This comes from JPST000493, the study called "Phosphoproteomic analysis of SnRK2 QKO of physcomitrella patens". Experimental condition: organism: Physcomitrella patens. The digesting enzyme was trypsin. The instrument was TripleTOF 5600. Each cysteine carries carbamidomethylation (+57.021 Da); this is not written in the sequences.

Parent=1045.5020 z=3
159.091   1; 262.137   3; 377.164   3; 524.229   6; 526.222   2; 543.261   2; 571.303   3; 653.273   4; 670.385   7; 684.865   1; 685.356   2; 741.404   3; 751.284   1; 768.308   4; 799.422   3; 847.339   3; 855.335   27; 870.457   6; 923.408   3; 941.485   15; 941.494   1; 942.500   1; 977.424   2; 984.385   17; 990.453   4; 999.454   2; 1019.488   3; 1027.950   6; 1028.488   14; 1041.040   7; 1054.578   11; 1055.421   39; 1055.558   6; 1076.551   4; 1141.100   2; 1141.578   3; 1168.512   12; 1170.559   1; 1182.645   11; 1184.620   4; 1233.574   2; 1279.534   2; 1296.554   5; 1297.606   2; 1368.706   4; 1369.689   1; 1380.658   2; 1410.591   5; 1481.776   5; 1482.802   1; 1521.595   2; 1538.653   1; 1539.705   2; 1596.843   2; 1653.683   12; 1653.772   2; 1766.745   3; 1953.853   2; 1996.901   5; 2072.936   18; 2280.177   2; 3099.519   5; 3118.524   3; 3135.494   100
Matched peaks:
* 159.091 = immonium W
* 262.137 = y2+
* 377.164 = y3+
* 524.229 = y4+
* 571.303 = b5+
* 653.273 = y5+
* 670.385 = b6+
* 684.865 = b12++
* 741.404 = b13++
* 751.284 = y6-NH3+
* 768.308 = y6+
* 799.422 = b7+
* 855.335 = y7+
* 870.457 = b8+
* 941.494 = b9+
* 942.500 = b9+ M+1
* 984.385 = y8+
* 1054.578 = b10+
* 1055.421 = y9+
* 1168.512 = y10+
* 1182.645 = b11+
* 1279.534 = y11-NH3+
* 1296.554 = y11+
* 1297.606 = b23-NH3++
* 1368.706 = b12+
* 1410.591 = y12+
* 1481.776 = b13+
* 1538.653 = y13+
* 1596.843 = b14+
* 1653.683 = y14+
* 1766.745 = y15+
* 2280.177 = b20+
Top candidate: KIEEAVEAAIQWLDQNQLAESDEFDDK, high
Molecular formula: C136H208N34O51
Calculated mass: 3133.4728 Da
Precursor error: +3.6 ppm
Intensity explained: 48%
Bond coverage: 21 of 26